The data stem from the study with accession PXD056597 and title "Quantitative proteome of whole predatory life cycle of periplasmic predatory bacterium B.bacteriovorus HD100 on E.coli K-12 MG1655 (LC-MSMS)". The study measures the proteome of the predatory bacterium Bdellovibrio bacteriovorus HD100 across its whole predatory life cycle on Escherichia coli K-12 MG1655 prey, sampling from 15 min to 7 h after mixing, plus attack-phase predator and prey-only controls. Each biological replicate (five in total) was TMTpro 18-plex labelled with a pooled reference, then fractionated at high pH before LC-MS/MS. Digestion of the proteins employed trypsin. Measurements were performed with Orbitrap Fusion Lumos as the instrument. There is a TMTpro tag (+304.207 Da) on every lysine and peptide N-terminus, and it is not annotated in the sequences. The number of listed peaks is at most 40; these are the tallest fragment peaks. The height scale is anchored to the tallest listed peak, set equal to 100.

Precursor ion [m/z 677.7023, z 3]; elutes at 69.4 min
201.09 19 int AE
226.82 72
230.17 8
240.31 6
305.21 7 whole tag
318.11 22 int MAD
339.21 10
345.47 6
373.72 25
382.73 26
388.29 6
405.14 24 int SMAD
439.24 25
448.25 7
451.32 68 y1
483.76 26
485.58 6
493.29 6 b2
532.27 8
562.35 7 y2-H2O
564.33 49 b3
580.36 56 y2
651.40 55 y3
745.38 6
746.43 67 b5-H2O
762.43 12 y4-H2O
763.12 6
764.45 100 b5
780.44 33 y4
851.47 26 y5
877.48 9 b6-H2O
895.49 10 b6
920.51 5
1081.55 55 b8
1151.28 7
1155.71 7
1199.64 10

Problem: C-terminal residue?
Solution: K = lysine.

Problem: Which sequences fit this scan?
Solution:
* TSALSMADVAEAEK | near certain, 99%

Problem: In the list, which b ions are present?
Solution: b2, b3, b5, b6 and b8.

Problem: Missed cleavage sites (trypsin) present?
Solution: None.